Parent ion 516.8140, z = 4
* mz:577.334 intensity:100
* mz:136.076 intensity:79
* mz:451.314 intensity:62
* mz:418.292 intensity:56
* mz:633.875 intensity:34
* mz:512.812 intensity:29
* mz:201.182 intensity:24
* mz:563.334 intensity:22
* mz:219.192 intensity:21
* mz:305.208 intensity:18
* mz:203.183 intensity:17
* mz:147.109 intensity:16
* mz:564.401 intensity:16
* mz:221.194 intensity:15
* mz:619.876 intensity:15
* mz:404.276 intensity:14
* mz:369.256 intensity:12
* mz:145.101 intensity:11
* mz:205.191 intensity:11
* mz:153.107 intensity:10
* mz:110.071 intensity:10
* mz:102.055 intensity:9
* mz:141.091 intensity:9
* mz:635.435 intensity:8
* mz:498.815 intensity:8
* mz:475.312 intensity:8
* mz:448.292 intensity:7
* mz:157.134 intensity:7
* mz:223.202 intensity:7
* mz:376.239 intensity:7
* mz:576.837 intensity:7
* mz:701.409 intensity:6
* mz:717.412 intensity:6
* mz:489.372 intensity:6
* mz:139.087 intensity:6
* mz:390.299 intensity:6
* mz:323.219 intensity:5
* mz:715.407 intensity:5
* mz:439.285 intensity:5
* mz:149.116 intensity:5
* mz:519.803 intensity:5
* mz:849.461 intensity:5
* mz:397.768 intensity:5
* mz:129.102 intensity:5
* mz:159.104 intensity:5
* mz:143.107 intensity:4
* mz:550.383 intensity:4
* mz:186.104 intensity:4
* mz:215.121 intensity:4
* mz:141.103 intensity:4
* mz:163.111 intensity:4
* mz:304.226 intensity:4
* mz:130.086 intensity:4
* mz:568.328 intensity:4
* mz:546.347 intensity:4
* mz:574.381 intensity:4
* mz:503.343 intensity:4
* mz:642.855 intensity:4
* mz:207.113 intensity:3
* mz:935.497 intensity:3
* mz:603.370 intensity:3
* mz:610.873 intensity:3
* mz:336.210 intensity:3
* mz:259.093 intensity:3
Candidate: (+304.21)-K(+304.21)GTEELYAIK(+304.21) [confident]
Monoisotopic mass: 2063.2395 Da
Precursor error: -6.1 ppm
Share of listed intensity explained: 48%
Cleavages seen: 9 of 9
Matched peaks:
* mz:577.334 intensity:100 assignment:b5²⁺
* mz:136.076 intensity:79 assignment:imm. Y
* mz:451.314 intensity:62 assignment:y1
* mz:418.292 intensity:56 assignment:?
* mz:633.875 intensity:34 assignment:b6²⁺
* mz:512.812 intensity:29 assignment:b4²⁺
* mz:201.182 intensity:24 assignment:?
* mz:563.334 intensity:22 assignment:?
* mz:219.192 intensity:21 assignment:?
* mz:305.208 intensity:18 assignment:whole tag
* mz:203.183 intensity:17 assignment:?
* mz:147.109 intensity:16 assignment:?
* mz:564.401 intensity:16 assignment:y2
* mz:221.194 intensity:15 assignment:?
* mz:619.876 intensity:15 assignment:?
* mz:404.276 intensity:14 assignment:?
* mz:369.256 intensity:12 assignment:b1²⁺
* mz:145.101 intensity:11 assignment:?
* mz:205.191 intensity:11 assignment:?
* mz:153.107 intensity:10 assignment:?
* mz:110.071 intensity:10 assignment:?
* mz:102.055 intensity:9 assignment:imm. E
* mz:141.091 intensity:9 assignment:?
* mz:635.435 intensity:8 assignment:y3
* mz:498.815 intensity:8 assignment:?
* mz:475.312 intensity:8 assignment:?
* mz:448.292 intensity:7 assignment:b3²⁺
* mz:157.134 intensity:7 assignment:?
* mz:223.202 intensity:7 assignment:?
* mz:376.239 intensity:7 assignment:?
* mz:576.837 intensity:7 assignment:?
* mz:701.409 intensity:6 assignment:?
* mz:717.412 intensity:6 assignment:?
* mz:489.372 intensity:6 assignment:?
* mz:139.087 intensity:6 assignment:?
* mz:390.299 intensity:6 assignment:?
* mz:323.219 intensity:5 assignment:?
* mz:715.407 intensity:5 assignment:b7²⁺
* mz:439.285 intensity:5 assignment:b3-H2O²⁺
* mz:149.116 intensity:5 assignment:?
* mz:519.803 intensity:5 assignment:?
* mz:849.461 intensity:5 assignment:?
* mz:397.768 intensity:5 assignment:b2²⁺
* mz:129.102 intensity:5 assignment:?
* mz:159.104 intensity:5 assignment:?
* mz:143.107 intensity:4 assignment:?
* mz:550.383 intensity:4 assignment:?
* mz:186.104 intensity:4 assignment:?
* mz:215.121 intensity:4 assignment:?
* mz:141.103 intensity:4 assignment:?
* mz:163.111 intensity:4 assignment:?
* mz:304.226 intensity:4 assignment:?
* mz:130.086 intensity:4 assignment:?
* mz:568.328 intensity:4 assignment:b5-H2O²⁺
* mz:546.347 intensity:4 assignment:?
* mz:574.381 intensity:4 assignment:?
* mz:503.343 intensity:4 assignment:?
* mz:642.855 intensity:4 assignment:?
* mz:207.113 intensity:3 assignment:?
* mz:935.497 intensity:3 assignment:?
* mz:603.370 intensity:3 assignment:?
* mz:610.873 intensity:3 assignment:?
* mz:336.210 intensity:3 assignment:?
* mz:259.093 intensity:3 assignment:?

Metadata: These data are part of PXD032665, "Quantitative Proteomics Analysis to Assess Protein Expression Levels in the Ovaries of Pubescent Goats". The analysed material came from Capra hircus. Sample details: strain: Anhui white goat; material: ovary; itraq mix: prepubertal and pubertal ovaries. For digestion, trypsin was used. What were the spectra measured on? Q Exactive HF.